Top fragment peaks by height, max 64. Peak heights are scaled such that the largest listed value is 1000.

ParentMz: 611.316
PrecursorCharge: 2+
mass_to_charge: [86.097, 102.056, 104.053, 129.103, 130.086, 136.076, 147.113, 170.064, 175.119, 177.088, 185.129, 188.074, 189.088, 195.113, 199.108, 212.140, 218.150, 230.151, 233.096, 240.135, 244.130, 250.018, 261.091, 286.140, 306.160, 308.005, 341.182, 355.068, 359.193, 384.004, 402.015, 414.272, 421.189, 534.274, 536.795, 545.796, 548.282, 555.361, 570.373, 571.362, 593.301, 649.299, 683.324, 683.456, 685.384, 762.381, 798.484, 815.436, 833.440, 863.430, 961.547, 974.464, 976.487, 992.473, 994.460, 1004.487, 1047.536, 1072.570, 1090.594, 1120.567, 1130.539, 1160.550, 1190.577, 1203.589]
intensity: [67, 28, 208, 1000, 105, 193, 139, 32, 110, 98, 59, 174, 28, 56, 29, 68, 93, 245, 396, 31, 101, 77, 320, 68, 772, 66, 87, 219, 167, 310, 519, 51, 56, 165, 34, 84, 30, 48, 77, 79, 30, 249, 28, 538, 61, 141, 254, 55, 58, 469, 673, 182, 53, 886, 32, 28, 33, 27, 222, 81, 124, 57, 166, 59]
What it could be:
1. MEYDIRPVAK (99%)
Modified residues: none; Elemental formula: C54H88N14O16S; Bonds covered: 8 of 9; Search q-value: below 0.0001; Protein's organism: Verticillium dahliae
Explained peaks: 147.11 y1+; 218.15 y2+; 414.27 y4+; 570.37 y5+; 683.46 y6+; 798.48 y7+; 961.55 y8+; 1090.59 y9+; 545.80 y9++; 261.09 b2+; 1004.49 b8+; 129.10 y1-H2O+; 130.09 y1-NH3+; 1072.57 y9-H2O+; 536.80 y9-H2O++; 233.10 a2+; 976.49 a8+; 548.28 internal-YDIR; 86.10 imm. L/I; 102.06 imm. E; 104.05 imm. M; 136.08 imm. Y
Another precursor seems to contribute: TKETIDIDMR [z=2] - 175.12 y1+; 230.15 b2+; 306.16 y2+; 359.19 b3+; 421.19 y3+; 534.27 y4+; 649.30 y5+; 762.38 y6+; 863.43 y7+; 992.47 y8+; 1120.57 y9+

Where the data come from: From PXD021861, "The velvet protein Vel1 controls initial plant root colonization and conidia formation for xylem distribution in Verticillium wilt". Biological source: Verticillium dahliae JR2. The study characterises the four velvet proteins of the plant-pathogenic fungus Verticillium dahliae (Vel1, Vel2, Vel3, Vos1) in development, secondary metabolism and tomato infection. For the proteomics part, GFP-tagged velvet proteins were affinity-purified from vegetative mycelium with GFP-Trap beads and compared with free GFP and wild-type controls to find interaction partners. Recorded for this sample: strain: JR2; material: mycelium; medium: potato dextrose medium; time: 72 h growth; extract: GFP-Trap affinity pull-down. The proteins underwent trypsin digestion. MS/MS acquired on Q Exactive HF. Processing: isotope clusters collapsed and converted to charge 1; other peaks left as measured.